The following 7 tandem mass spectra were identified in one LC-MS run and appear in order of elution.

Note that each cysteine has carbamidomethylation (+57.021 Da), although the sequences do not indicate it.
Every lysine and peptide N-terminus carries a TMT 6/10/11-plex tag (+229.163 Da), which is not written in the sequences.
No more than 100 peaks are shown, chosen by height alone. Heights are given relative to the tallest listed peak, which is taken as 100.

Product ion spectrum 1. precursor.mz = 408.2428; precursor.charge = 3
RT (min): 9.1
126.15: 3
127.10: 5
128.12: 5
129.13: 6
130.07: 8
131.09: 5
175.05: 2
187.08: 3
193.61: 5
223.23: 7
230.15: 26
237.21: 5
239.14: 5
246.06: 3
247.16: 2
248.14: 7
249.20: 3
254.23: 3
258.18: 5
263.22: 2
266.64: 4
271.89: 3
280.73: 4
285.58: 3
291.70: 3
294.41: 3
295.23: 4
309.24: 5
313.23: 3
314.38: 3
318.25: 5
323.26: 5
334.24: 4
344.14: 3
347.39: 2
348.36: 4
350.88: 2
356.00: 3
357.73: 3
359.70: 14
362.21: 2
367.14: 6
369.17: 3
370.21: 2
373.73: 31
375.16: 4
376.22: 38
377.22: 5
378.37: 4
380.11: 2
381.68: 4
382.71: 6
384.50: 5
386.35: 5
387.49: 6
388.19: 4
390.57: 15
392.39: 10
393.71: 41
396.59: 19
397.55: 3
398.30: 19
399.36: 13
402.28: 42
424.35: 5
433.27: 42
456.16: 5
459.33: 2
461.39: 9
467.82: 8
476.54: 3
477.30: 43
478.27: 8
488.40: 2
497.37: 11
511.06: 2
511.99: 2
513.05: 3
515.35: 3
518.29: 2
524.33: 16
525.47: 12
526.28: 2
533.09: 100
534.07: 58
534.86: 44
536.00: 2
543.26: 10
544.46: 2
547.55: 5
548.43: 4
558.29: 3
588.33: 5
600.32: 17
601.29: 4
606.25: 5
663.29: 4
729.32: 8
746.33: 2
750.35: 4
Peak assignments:
  376.22 y(1) +K
  477.30 y(2) +T
  750.35 y(5) +SGE
  386.35 b(1) +R
  746.33 b(5)
  373.73 b(5)^2
  543.26 b(3)-NH3
  600.32 b(4)-NH3
  402.28 prec-H2O^3
  377.22 y(1)+i
  478.27 y(2)+i
  601.29 b(4)-NH3+i
Proposed sequence: RSSGETK
Estimated probability: 0.99
Alternative assignments: n/a
Modifications: only the fixed ones
Elemental formula: C45[13C]8H93N13[15N]2O17
From protein: DNA polymerase delta subunit 3 (Pold3, Q9EQ28)

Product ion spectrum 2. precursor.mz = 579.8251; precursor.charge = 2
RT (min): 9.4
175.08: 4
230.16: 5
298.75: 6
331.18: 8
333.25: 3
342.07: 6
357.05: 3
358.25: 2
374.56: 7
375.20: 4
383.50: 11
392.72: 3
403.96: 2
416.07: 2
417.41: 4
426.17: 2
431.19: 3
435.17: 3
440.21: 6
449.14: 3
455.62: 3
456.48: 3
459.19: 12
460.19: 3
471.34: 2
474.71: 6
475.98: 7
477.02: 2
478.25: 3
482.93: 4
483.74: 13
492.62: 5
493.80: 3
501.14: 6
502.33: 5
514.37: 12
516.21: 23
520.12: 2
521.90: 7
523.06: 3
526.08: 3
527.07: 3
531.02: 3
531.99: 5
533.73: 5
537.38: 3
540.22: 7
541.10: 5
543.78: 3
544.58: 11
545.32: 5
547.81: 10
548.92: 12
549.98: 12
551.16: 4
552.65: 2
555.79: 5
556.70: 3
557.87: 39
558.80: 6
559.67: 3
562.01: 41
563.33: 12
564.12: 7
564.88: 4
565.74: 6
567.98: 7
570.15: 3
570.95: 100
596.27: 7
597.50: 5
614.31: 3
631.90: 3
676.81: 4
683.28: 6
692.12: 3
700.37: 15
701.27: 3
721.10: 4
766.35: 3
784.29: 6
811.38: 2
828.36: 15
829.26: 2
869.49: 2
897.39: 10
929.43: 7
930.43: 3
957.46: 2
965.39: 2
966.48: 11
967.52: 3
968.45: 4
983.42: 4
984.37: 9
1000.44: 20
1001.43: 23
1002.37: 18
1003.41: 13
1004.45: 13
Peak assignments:
  175.08 y(1) +R
  375.20 y(3) +LS
  563.33 y(5) +ST
  700.37 y(6) +H
  828.36 y(7) +Q
  331.18 b(1) +T
  459.19 b(2) +Q
  596.27 b(3) +H
  784.29 b(5) +ST
  897.39 b(6) +L
  984.37 b(7) +S
  545.32 y(5)-H2O
  811.38 y(7)-NH3
  766.35 b(5)-H2O
  966.48 b(7)-H2O
  431.19 a(2)
  570.95 prec-H2O^2
  460.19 b(2)+i
  701.27 y(6)+i
  829.26 y(7)+i
Proposed sequence: TQHSTLSR
Estimated probability: 0.99
Alternative assignments: n/a
Modifications: only the fixed ones
Elemental formula: C45[13C]4H84N15[15N]O16

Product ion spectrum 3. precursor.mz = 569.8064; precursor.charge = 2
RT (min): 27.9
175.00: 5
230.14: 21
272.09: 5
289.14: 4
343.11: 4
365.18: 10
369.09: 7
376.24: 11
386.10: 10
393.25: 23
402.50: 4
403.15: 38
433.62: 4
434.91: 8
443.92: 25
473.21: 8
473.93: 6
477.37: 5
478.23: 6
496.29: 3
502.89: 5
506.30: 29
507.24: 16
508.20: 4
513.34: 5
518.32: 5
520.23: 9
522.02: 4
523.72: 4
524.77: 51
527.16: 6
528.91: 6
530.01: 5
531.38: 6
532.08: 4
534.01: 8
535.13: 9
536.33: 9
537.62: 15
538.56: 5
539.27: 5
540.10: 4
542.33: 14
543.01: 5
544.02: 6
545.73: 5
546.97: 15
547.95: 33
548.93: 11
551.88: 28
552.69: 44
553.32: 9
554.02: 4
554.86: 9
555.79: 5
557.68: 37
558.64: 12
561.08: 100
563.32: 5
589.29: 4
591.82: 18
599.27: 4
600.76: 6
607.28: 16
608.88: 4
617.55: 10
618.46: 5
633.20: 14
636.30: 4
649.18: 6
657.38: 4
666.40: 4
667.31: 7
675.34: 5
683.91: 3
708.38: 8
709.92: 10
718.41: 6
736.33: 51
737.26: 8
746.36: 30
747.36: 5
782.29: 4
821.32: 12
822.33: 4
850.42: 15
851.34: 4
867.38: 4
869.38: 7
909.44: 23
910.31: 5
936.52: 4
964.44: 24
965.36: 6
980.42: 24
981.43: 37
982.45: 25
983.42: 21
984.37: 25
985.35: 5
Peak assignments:
  175.00 y(1) +R
  289.14 y(2) +N
  403.15 y(3) +N
  633.20 y(5) +TE
  746.36 y(6) +I
  393.25 b(1) +Y
  506.30 b(2) +I
  607.28 b(3) +T
  736.33 b(4) +E
  850.42 b(5) +N
  964.44 b(6) +N
  272.09 y(2)-NH3
  386.10 y(3)-NH3
  589.29 b(3)-H2O
  718.41 b(4)-H2O
  365.18 a(1)
  478.23 a(2)
  708.38 a(4)
  561.08 prec-H2O^2
  737.26 b(4)+i
  747.36 y(6)+i
  851.34 b(5)+i
  965.36 b(6)+i
Proposed sequence: YITENNR
Estimated probability: 0.99
Alternative assignments: n/a
Modifications: only the fixed ones
Elemental formula: C46[13C]4H80N13[15N]O16
From protein: Engulfment and cell motility protein 3 (Elmo3, Q8BYZ7)

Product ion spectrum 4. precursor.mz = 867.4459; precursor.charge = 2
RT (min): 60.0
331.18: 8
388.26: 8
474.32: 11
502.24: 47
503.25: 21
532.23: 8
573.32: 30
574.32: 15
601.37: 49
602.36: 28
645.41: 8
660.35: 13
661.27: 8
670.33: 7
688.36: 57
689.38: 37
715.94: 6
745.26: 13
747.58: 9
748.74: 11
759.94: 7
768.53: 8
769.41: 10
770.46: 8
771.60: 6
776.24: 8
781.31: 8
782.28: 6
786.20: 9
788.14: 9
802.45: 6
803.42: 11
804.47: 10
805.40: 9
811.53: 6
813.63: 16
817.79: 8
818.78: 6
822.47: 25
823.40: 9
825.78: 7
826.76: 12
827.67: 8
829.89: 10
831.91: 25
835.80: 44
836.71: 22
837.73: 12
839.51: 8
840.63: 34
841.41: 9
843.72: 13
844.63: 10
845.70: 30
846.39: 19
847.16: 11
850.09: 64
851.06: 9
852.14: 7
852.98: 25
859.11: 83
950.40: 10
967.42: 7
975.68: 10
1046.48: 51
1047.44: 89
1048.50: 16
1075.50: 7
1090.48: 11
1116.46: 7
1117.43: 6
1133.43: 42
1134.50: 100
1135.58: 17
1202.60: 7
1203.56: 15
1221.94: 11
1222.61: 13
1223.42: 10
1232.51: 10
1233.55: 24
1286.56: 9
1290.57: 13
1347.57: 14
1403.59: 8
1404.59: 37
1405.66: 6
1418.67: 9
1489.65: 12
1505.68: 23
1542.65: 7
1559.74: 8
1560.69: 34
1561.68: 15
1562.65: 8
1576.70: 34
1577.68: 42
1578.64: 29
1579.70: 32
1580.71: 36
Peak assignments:
  532.23 y(5)
  645.41 y(6) +L
  805.40 y(7) +C
  1046.48 y(10) +PSG
  1133.43 y(11) +S
  1232.51 y(12) +V
  1403.59 y(14) +GN
  331.18 b(1) +T
  388.26 b(2) +G
  502.24 b(3) +N
  601.37 b(4) +V
  688.36 b(5) +S
  1202.60 b(10)
  1559.74 b(14)
  1116.46 y(11)-NH3
  670.33 b(5)-H2O
  1542.65 b(14)-NH3
  474.32 a(3)
  573.32 a(4)
  660.35 a(5)
  503.25 b(3)+i
Proposed sequence: TGNVSPSGCLSQAAR
Estimated probability: 0.99
Alternative assignments: n/a
Modifications: only the fixed ones
Elemental formula: C67[13C]4H121N22[15N]O25S
From protein: Tumor necrosis factor alpha-induced protein 3 (Tnfaip3, Q60769)

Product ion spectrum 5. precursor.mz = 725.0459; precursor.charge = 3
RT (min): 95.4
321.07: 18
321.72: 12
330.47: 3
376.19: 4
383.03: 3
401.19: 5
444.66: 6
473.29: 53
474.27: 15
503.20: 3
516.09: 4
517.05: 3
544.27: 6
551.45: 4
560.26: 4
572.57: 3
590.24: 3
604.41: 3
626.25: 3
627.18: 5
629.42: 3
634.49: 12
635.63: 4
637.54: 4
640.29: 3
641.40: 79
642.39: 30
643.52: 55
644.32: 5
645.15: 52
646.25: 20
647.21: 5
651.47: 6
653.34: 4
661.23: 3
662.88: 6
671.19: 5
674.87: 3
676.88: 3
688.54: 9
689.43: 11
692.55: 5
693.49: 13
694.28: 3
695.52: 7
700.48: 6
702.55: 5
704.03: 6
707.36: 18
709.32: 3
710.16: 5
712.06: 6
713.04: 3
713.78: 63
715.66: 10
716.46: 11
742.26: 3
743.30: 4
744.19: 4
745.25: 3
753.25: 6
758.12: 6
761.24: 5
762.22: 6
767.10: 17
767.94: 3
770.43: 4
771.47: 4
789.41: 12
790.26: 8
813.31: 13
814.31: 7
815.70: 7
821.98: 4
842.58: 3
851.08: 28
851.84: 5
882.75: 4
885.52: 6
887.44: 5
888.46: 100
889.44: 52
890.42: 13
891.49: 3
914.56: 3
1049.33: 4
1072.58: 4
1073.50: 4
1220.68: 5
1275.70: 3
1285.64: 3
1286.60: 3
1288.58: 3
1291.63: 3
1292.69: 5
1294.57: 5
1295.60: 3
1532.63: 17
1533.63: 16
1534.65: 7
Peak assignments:
  376.19 y(1) +K
  473.29 y(2) +P
  544.27 y(3) +A
  641.40 y(4) +P
  321.07 y(4)^2
  770.43 y(5) +E
  885.52 y(6) +D
  551.45 y(8)^2 +SE
  1285.64 y(10) +PS
  643.52 y(10)^2
  503.20 b(2) +IC
  604.41 b(3) +T
  789.41 b(5) +GQ
  888.46 b(6) +V
  1072.58 b(8) +PS
  1288.58 b(10) +SE
  645.15 b(10)^2
  1532.63 b(12) +DE
  767.10 b(12)^2
  851.08 b(14)^2 +PA
  634.49 y(10)-H2O^2
  474.27 y(2)+i
  642.39 y(4)+i
  790.26 b(5)+i
  889.44 b(6)+i
  1286.60 y(10)+i
  1533.63 b(12)+i
Proposed sequence: ICTGQVPSSEDEPAPK
Estimated probability: 0.99
Alternative assignments: n/a
Modifications: only the fixed ones
Elemental formula: C87[13C]8H155N21[15N]2O32S
From protein: Death-inducer obliterator 1 (Dido1, Q8C9B9)

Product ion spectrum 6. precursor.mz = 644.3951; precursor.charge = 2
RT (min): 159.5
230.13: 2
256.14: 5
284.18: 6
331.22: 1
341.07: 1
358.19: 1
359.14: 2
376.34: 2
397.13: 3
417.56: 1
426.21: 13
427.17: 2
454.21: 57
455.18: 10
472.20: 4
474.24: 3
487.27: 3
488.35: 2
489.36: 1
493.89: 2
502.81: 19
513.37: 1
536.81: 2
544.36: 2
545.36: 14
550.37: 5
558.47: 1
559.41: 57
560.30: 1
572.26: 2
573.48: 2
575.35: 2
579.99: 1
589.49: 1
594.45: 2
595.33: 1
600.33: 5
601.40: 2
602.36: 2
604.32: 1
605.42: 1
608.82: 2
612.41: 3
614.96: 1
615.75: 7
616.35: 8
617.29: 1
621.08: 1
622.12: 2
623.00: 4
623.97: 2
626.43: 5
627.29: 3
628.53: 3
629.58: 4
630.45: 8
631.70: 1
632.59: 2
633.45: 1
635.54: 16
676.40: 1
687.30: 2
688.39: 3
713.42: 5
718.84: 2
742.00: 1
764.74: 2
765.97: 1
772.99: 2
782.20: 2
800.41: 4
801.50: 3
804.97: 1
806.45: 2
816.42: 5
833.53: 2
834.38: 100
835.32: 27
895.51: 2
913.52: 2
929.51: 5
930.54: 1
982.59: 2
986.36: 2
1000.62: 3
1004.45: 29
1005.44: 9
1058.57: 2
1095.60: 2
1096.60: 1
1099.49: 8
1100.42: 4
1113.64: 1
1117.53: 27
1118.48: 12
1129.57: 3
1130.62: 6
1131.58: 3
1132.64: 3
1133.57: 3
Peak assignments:
  575.35 y(5)
  688.39 y(6) +L
  929.51 y(8) +QL
  487.27 b(2) +EQ
  600.33 b(3) +L
  713.42 b(4) +L
  800.41 b(5) +S
  1000.62 b(7) +LS
  635.54 prec-H2O^2
  601.40 b(3)+i
  930.54 y(8)+i
Proposed sequence: EQLLSLSLR
Estimated probability: 0.90
Alternative assignments: n/a
Modifications: only the fixed ones
Elemental formula: C54[13C]4H103N14[15N]O17
From protein: Type II inositol 3,4-bisphosphate 4-phosphatase (Inpp4b, Q6P1Y8)

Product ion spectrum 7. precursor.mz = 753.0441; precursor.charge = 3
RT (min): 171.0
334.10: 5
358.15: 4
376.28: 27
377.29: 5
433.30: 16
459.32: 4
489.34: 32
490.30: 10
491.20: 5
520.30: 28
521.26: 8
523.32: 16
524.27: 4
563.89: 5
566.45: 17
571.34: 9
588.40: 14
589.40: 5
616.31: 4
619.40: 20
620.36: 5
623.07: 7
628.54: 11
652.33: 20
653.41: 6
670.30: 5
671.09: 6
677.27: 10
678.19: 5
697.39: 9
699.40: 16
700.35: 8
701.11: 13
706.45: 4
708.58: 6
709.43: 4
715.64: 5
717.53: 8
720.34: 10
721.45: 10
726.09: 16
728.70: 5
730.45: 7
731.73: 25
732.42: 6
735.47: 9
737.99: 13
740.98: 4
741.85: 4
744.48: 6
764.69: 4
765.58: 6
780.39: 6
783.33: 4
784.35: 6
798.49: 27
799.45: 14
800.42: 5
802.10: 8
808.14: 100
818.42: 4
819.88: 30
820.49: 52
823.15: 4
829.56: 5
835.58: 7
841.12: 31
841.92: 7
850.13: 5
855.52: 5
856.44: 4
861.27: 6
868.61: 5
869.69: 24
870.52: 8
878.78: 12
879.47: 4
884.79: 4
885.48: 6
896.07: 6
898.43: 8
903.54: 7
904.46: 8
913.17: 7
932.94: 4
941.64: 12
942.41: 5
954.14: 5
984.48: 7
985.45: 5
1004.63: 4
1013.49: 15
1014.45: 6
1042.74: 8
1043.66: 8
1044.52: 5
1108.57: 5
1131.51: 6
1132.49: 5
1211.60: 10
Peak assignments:
  376.28 y(1) +K
  523.32 y(2) +M[+15.9949]
  652.33 y(3) +E
  783.33 y(4) +M
  898.43 y(5) +D
  1013.49 y(6) +D
  563.89 y(7)^2 +I
  730.45 y(10)^2 +GEM[+15.9949]
  571.34 b(3) +EVL
  699.40 b(4) +Q
  798.49 b(5) +V
  855.52 b(6) +G
  984.48 b(7) +E
  1131.51 b(8) +M[+15.9949]
  566.45 b(8)^2
  737.99 b(11)^2 +IDD
  721.45 y(10)-H2O^2
  941.64 b(14)^2 or y(14)-NH3^2
  377.29 y(1)+i
  524.27 y(2)+i
  653.41 y(3)+i
  700.35 b(4)+i
  799.45 b(5)+i
  985.45 b(7)+i
  1014.45 y(6)+i
  1132.49 b(8)+i
Proposed sequence: EVLQVGEM[+15.9949]IDDMEM[+15.9949]K
Estimated probability: 0.98
Alternative assignments: n/a
Modifications: oxidation on M8 and oxidation on M14
Elemental formula: C89[13C]8H163N19[15N]2O33S3
From protein: Regulator of G-protein signaling 9-binding protein (Rgs9bp, Q148R9)

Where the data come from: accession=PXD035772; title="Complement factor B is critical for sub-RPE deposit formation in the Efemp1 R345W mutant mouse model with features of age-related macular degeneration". The biological source of the sample is Mus musculus. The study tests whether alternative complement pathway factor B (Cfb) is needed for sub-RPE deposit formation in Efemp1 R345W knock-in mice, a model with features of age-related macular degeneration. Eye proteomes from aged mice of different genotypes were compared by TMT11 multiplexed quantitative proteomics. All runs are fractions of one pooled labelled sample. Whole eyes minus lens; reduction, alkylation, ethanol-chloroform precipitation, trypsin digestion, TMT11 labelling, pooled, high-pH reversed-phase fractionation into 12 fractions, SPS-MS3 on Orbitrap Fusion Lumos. Digested with trypsin. Instrument = Orbitrap Fusion Lumos; fragmentation = CID. Expect fragment mass errors of up to 0.5 m/z.